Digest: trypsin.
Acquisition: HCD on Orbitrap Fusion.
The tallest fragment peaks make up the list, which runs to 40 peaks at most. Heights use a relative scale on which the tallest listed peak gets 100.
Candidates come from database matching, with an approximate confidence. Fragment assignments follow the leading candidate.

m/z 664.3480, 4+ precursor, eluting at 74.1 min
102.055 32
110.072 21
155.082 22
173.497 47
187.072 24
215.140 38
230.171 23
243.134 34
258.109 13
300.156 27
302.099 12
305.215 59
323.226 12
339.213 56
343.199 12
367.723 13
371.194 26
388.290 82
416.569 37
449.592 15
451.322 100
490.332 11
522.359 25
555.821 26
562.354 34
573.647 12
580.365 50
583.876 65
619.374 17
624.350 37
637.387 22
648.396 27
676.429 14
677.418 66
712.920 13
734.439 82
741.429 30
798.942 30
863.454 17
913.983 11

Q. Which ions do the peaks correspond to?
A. immonium E (102.055); int. GP (155.082); int. EG (187.072); a2 (215.140); b2 (243.134); int. EGA (258.109); b3 (300.156); int. EDG (302.099); tag ion (305.215); y3 2+ (339.213); a4 (343.199); y4 2+ (367.723); b4 (371.194); y1 (451.322); int. K[+304.2071]G (490.332); y2-H2O (562.354); y2 (580.365); y5 2+ (583.876); int. EK[+304.2071]G (619.374); y6 2+ (648.396); y3 (677.418); y7 2+ (712.920); y4 (734.439); y8 2+ (741.429); y9 2+ (798.942); y11 2+ (913.983)

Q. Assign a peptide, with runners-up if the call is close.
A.
* LEGALGADTTEDGEEK[+304.2071]GPEK[+304.2071] [99%]

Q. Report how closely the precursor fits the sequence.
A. Taking 664.3468 as the calculated m/z, the error equals +1.9 ppm.

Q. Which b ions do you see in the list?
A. b2, b3 and b4.